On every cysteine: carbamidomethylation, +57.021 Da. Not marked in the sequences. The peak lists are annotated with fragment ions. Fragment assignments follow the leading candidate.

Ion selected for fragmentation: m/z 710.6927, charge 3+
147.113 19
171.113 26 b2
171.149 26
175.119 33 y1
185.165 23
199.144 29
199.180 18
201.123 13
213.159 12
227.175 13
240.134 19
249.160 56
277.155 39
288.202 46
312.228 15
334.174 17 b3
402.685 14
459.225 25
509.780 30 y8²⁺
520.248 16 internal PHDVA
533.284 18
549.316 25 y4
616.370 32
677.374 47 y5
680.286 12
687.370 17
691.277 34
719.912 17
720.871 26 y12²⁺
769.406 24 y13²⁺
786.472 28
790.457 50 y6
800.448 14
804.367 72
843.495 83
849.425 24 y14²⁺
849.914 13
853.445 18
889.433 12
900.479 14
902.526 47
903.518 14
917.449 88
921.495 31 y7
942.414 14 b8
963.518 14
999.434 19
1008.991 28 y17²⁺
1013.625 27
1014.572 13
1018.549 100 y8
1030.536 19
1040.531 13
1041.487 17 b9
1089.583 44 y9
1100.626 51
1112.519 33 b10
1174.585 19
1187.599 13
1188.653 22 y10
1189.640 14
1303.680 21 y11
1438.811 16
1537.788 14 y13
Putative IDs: {"LGYVCPHDVAPMLQQFVR": 0.99}
PTMs: only the fixed ones
Calculated monoisotopic mass: 2129.0550 Da
Matched intensity: 36%
Bonds covered: 15 of 17
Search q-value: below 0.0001
Protein match: Importin N-terminal domain-containing protein (A0A7M7GBH0)
Residues whose order the peaks leave open: Q15-V17
Another precursor seems to contribute: RM[Oxidation]ANSDILISGLGGLGVEIAK, charge 3, m/z 710.72; its peaks: y1 147.113, y6 616.370, y8 786.472, b7 804.367, y9 843.495, b8 917.449, b9 1030.536, y12 1100.626, b11 1174.585

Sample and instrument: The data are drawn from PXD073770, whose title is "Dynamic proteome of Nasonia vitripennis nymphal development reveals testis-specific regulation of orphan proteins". The sample analysed here came from Nasonia vitripennis. Digestion was done with trypsin. MS instrument: Q Exactive HF.